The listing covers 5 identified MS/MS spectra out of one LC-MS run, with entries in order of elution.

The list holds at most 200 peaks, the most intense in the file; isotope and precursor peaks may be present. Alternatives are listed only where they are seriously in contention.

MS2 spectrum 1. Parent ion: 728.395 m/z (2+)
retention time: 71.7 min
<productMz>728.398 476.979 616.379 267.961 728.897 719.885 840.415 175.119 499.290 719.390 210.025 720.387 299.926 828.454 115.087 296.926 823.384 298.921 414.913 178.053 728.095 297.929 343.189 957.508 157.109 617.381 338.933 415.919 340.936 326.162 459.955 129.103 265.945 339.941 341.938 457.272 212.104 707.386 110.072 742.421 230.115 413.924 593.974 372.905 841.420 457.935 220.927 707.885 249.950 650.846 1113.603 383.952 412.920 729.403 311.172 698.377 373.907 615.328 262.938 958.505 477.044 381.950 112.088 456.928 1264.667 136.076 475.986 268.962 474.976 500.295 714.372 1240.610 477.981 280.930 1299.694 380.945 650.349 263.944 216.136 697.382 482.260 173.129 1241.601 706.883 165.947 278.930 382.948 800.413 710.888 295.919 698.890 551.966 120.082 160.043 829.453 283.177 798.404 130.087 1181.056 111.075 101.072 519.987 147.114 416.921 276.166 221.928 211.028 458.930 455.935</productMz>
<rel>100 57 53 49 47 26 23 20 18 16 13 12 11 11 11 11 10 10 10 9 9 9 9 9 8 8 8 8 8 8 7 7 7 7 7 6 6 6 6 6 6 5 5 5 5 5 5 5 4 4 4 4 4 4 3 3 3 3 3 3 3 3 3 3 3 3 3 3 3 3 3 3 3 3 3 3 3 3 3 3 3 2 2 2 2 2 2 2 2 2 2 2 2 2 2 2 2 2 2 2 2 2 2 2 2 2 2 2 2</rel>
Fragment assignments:
y1: 175.119
y2: 276.166
y6: 616.379
y8: 828.454
y9: 957.508
y10: 1113.603
b2: 343.189
b3: 499.290
b6: 840.415
y1-H2O: 157.109
y7-NH3: 714.372
b2-NH3: 326.162
b3-NH3: 482.260
b6-NH3: 823.384
parent-H2O^2: 719.390
parent-NH3^2: 719.885
parent^2: 728.398
R-NH3 immonium: 112.088
b3 iso1: 500.295
y6 iso1: 617.381
parent-NH3^2 iso1: 720.387
parent^2 iso1: 728.897
parent^2 iso2: 729.403
y8 iso1: 829.453
b6 iso1: 841.420
y9 iso1: 958.505
Peptide matches: {"WRREPDLGGITR": "confident, 98%"}

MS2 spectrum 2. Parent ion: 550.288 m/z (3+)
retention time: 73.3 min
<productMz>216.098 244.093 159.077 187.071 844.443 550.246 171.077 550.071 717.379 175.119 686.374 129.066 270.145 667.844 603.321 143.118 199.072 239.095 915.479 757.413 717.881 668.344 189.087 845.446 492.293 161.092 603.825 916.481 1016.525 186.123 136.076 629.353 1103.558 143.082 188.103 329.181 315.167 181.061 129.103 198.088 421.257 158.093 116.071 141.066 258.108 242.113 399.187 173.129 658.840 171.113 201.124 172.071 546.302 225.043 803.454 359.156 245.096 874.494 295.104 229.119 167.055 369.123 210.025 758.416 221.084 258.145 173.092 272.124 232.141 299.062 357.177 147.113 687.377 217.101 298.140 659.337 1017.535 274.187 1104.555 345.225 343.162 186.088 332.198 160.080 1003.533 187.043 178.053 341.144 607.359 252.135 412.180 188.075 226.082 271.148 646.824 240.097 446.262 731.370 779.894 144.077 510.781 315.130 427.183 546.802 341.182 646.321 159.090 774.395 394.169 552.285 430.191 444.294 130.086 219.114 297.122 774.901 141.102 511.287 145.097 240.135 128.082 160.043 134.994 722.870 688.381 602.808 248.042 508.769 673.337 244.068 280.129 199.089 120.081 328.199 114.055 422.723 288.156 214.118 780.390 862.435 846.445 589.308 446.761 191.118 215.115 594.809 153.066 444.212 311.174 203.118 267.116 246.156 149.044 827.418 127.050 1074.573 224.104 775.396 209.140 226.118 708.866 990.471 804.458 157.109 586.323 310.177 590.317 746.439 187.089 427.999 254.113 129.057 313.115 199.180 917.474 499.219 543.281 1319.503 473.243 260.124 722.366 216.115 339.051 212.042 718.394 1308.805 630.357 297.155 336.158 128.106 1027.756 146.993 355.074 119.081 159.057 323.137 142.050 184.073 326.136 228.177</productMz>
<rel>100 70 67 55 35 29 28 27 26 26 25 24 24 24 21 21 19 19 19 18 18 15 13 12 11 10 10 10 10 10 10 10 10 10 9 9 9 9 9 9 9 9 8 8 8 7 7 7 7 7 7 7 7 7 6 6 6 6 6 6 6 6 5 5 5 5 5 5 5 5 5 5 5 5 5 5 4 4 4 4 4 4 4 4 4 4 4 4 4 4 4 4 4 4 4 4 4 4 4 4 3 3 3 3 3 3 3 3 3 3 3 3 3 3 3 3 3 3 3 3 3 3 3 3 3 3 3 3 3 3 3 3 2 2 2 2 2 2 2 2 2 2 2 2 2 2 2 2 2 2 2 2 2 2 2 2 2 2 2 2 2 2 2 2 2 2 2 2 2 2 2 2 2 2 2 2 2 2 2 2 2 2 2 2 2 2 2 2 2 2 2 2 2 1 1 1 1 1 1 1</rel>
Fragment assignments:
y1: 175.119
y2: 232.141
y3: 345.225
y4: 444.294
y5: 607.359
y8^2: 446.262
y9^2: 510.781
y10^2: 546.302
y11^2: 603.321
y12^2: 667.844
y13^2: 717.379
y14^2: 774.395
b2: 216.098
b3: 315.167
b4: 444.212
y1-H2O: 157.109
y1-NH3: 158.093
y2-NH3: 215.115
y3-NH3: 328.199
y7-NH3: 803.454
y8-NH3: 874.494
y9-NH3: 1003.533
y10-NH3: 1074.573
y11-NH3^2: 594.809
y12-H2O^2: 658.840
y13-NH3^2: 708.866
b2-H2O: 198.088
b2-NH3: 199.072
b3-H2O: 297.155
b3-NH3: 298.140
b4-NH3: 427.183
a2: 188.103
internal-EAG-H2O: 240.097
internal-AEA-H2O: 254.113
internal-EAG: 258.108
internal-AEA: 272.124
internal-ENA-H2O: 297.122
internal-ENA: 315.130
internal-NVE: 343.162
Y immonium: 136.076
b2-H2O iso1: 199.089
b2 iso1: 217.101
y8^2 iso1: 446.761
y9^2 iso1: 511.287
y10^2 iso1: 546.802
y11^2 iso1: 603.825
y12-H2O^2 iso1: 659.337
y12^2 iso1: 668.344
y13^2 iso1: 717.881
y14^2 iso1: 774.901
y14^2 iso2: 775.396
y7-NH3 iso1: 804.458
Peptide matches: {"TNVENAEAGRYVLGR": "fairly confident, 90%"}
Probable second peptide in the scan: DAGLSTSTASAGHAFVR/3 at m/z 549.94, with b2 187.071, b3 244.093, y2 274.187, b4 357.177, y3 421.257, y4 492.293, y5 629.353, y6 686.374, y7 757.413, y8 844.443, y9 915.479, y10 1016.525, y11 1103.558

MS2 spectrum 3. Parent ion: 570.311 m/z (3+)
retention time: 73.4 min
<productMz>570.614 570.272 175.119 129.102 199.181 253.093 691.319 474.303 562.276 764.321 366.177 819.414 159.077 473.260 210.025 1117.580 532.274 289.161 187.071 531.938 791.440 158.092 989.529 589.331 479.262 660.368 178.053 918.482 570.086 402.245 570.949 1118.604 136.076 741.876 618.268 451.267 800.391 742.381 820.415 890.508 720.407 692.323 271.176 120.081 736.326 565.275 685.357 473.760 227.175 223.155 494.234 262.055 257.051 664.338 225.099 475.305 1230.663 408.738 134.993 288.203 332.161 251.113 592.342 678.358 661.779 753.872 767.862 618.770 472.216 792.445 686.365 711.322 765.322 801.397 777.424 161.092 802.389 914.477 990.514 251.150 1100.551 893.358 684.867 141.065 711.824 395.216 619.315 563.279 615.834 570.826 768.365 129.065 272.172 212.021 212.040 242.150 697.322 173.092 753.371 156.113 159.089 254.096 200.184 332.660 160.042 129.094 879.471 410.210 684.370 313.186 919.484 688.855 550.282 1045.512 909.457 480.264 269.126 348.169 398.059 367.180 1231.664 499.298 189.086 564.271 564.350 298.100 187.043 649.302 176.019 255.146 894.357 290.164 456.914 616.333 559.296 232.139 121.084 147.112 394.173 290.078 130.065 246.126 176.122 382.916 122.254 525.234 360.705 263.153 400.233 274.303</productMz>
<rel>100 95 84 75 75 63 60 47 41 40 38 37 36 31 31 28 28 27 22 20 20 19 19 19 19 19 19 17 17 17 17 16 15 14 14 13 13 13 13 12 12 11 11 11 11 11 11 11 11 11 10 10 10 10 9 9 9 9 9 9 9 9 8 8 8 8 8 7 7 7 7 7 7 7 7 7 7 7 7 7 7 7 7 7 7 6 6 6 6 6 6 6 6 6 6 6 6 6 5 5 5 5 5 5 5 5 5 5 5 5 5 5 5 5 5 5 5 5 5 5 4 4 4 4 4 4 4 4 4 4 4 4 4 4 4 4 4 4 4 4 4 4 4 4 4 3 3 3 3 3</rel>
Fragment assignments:
y1: 175.119
y2: 232.139
y3: 289.161
y4: 402.245
y5: 562.276
y6: 691.319
y7: 819.414
y7^2: 410.210
y8: 918.482
y10: 1117.580
y10^2: 559.296
y11: 1230.663
y11^2: 615.834
y12^2: 684.370
y13^2: 741.876
b2: 227.175
b4: 479.262
b5: 592.342
b6: 720.407
b6^2: 360.705
b7: 791.440
b8: 890.508
y1-NH3: 158.092
y7-NH3: 802.389
y10-NH3: 1100.551
y10-H2O^2: 550.282
a2: 199.181
a4: 451.267
a5: 564.350
internal-IQA: 313.186
internal-IDH: 366.177
internal-DHIQ: 494.234
y1 iso1: 176.122
a2 iso1: 200.184
y3 iso1: 290.164
internal-IDH iso1: 367.180
b4 iso1: 480.264
y5 iso1: 563.279
y11^2 iso1: 616.333
y12^2 iso1: 684.867
y6 iso1: 692.323
y13^2 iso1: 742.381
b7 iso1: 792.445
y7 iso1: 820.415
y8 iso1: 919.484
y11 iso1: 1231.664
Peptide matches: {"IIDHIQAVKEC[Carbamidomethyl]IGGR": "confident, 99%"}
Probable second peptide in the scan: DAERYEERADSVLR/3 at m/z 570.28, with b2 187.071, y2 288.203, b4 472.216, y4 474.303, y5 589.331, y6 660.368, b6 764.321, b7 893.358

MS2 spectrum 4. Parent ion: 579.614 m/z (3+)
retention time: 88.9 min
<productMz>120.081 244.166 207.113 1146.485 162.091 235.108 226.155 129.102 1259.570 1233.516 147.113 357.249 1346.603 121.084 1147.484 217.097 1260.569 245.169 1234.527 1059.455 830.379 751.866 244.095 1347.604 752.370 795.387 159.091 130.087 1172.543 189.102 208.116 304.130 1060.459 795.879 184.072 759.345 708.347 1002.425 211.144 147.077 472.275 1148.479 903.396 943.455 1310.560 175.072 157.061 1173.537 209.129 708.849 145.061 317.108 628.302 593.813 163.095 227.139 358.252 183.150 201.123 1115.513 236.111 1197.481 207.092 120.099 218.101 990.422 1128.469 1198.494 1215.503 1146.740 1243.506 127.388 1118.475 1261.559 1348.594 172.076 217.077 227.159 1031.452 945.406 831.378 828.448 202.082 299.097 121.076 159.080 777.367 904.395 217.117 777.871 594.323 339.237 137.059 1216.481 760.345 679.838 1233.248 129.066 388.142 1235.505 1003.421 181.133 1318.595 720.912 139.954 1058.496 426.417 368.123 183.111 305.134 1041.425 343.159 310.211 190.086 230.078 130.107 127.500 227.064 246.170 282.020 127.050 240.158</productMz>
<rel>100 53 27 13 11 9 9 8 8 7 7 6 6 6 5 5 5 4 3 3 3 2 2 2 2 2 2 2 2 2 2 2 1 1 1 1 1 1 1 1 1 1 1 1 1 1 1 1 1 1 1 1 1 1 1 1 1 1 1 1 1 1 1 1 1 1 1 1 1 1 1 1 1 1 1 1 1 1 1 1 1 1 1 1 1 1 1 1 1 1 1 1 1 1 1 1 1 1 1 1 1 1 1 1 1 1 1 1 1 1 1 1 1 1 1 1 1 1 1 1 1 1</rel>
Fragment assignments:
y1: 147.113
y2: 244.166
y3: 357.249
y4: 472.275
y7: 828.448
y10^2: 593.813
y12^2: 679.838
y13^2: 708.347
y14^2: 751.866
y15^2: 795.387
b2: 235.108
y1-H2O: 129.102
y1-NH3: 130.087
y2-H2O: 226.155
y2-NH3: 227.139
y3-H2O: 339.237
b2-H2O: 217.097
b3-H2O: 304.130
a2: 207.113
internal-SG-H2O: 127.050
internal-SG: 145.061
internal-SS-CO: 147.077
internal-SS-H2O: 157.061
internal-SS: 175.072
internal-IP-CO: 183.150
internal-SGG-H2O: 184.072
internal-SGG: 202.082
internal-IP: 211.144
internal-GGD: 230.078
internal-QD: 244.095
internal-SGGD: 317.108
internal-VQD: 343.159
F immonium: 120.081
F immonium iso1: 121.084
y1-H2O iso1: 130.107
a2 iso1: 208.116
b2-H2O iso1: 218.101
y2-H2O iso1: 227.159
b2 iso1: 236.111
y2 iso1: 245.169
y2 iso2: 246.170
b3-H2O iso1: 305.134
y3 iso1: 358.252
y13^2 iso1: 708.849
y14^2 iso1: 752.370
Peptide matches: {"FSSGGDAMREVQDIPK": "fairly confident, 90%"}

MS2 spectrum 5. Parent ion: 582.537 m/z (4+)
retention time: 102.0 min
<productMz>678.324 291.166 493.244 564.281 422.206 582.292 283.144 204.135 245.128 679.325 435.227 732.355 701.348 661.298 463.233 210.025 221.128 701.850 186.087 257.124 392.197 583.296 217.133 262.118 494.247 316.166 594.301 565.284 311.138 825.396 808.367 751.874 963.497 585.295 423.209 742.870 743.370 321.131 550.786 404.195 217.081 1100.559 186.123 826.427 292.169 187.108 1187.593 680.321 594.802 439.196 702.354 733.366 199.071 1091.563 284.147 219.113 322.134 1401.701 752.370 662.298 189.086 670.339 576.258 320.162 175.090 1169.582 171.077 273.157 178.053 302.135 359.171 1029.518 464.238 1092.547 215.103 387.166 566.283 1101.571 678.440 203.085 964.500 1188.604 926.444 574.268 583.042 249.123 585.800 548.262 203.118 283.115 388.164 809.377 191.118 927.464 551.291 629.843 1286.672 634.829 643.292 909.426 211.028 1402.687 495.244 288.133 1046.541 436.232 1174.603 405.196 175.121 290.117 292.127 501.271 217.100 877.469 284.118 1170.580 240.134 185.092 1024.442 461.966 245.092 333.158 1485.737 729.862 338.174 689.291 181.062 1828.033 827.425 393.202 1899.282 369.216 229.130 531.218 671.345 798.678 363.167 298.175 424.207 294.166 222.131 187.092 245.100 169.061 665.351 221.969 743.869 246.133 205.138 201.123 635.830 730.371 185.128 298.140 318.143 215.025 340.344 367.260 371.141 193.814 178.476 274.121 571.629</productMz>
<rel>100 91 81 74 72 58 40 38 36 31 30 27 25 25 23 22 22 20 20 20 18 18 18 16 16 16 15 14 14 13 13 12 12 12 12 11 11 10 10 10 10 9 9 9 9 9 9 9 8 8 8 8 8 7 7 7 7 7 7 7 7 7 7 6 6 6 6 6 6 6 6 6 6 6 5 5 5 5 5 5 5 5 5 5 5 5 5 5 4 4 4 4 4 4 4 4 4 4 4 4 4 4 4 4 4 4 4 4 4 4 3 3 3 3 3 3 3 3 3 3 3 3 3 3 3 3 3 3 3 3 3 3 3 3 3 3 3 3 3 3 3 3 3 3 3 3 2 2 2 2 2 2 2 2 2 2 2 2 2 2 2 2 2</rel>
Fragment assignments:
y2: 204.135
y3: 291.166
y4: 422.206
y5: 493.244
y6: 564.281
y7: 678.324
y8: 825.396
y9: 926.444
b2: 311.138
b3: 439.196
b4: 576.258
b5: 732.355
b8: 1029.518
b9: 1100.559
b9^2: 550.786
b10: 1187.593
b10^2: 594.301
b11: 1286.672
b12: 1401.701
b12^2: 701.348
b13^2: 751.874
y2-H2O: 186.123
y2-NH3: 187.108
y3-H2O: 273.157
y4-H2O: 404.195
y7-NH3: 661.298
y8-NH3: 808.367
y10-NH3: 1024.442
b10-H2O: 1169.582
b10-H2O^2: 585.295
b11-H2O^2: 634.829
b13-H2O^2: 742.870
a2: 283.144
a4: 548.262
internal-AM-CO: 175.090
internal-PS: 185.092
internal-LA: 185.128
internal-NA: 186.087
internal-DT-CO: 189.086
internal-DT-H2O: 199.071
internal-SL: 201.123
internal-AM: 203.085
internal-VD: 215.103
internal-DT: 217.081
internal-TF-CO: 221.128
internal-TF: 249.123
internal-NAA: 257.124
internal-FN: 262.118
internal-AAM: 274.121
internal-AMS: 290.117
internal-YQ: 292.127
internal-HR: 294.166
internal-PSL: 298.175
internal-SVD: 302.135
internal-FNA: 333.158
internal-TFN: 363.167
internal-NAAM: 388.164
internal-NA iso1: 187.092
y2 iso1: 205.138
internal-TF-CO iso1: 222.131
a2 iso1: 284.147
y3 iso1: 292.169
y4-H2O iso1: 405.196
y4 iso1: 423.209
y5 iso1: 494.247
b9^2 iso1: 551.291
y6 iso1: 565.284
y6 iso2: 566.283
b10-H2O^2 iso1: 585.800
b10^2 iso1: 594.802
y7-NH3 iso1: 662.298
y7 iso1: 679.325
b12^2 iso1: 701.850
b12^2 iso2: 702.354
b13-H2O^2 iso1: 743.370
b13-H2O^2 iso2: 743.869
b13^2 iso1: 752.370
y8-NH3 iso1: 809.377
b9 iso1: 1101.571
b10-H2O iso1: 1170.580
b10 iso1: 1188.604
Peptide matches: {"FYQHRPSLASVDTFNAAMSGK": "confident, 99%"}

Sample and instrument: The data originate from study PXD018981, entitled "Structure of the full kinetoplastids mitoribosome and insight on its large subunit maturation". Species in the dataset: Leishmania tarentolae and Trypanosoma cruzi cruzi. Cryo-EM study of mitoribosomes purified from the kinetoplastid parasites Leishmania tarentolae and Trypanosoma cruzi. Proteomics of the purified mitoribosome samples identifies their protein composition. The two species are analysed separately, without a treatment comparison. Digest: trypsin. Acquisition: HCD on Q Exactive.